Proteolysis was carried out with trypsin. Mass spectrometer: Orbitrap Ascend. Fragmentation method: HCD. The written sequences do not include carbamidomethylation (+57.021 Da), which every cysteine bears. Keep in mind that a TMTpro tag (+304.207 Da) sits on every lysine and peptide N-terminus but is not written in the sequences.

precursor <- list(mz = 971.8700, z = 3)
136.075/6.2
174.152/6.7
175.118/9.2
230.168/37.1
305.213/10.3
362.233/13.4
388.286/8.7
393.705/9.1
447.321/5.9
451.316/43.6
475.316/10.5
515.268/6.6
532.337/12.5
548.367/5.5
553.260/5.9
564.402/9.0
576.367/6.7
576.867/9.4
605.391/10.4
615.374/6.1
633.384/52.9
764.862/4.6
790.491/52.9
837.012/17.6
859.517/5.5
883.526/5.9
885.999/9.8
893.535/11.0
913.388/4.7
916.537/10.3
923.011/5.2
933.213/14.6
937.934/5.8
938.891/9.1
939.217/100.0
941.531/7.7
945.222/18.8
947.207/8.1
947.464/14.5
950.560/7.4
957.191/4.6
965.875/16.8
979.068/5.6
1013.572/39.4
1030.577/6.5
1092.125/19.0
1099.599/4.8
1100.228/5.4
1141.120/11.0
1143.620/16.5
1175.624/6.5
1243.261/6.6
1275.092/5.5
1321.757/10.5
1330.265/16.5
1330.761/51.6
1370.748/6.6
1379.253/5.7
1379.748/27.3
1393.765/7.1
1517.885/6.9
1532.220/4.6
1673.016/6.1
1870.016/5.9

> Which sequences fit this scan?
GIGTPPNTTPIKNGS[Phospho]PEIK
Confidence in the match: very high, 99%

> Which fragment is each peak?
whole tag 305.213, b1 362.233, a2 447.321, y1 451.316, b2 475.316, b3 532.337, y2 564.402, a4 605.391, b4-H2O 615.374, b4 633.384, y4 790.491, y10-H3PO4 2+ 837.012, y5-H3PO4 859.517, y10 2+ 885.999, b12 2+ 893.535, y6-H3PO4 916.537, parent-H3PO4 3+ 939.217, b7 941.531, b13 2+ 950.560, parent-H2O 3+ 965.875, b14 2+ 979.068, b15-H3PO4 2+ 1013.572, y7-H3PO4 1030.577, y15-H3PO4 2+ 1092.125, y15 2+ 1141.120, b9 1143.620, b17 2+ 1175.624, y10-H3PO4 1673.016

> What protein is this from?
Histone-lysine N-methyltransferase NSD2 (NSD2, O96028, Homo sapiens), residues 107 to 125.

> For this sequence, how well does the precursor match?
Error in ppm: -10.7 (calculated m/z 971.8804).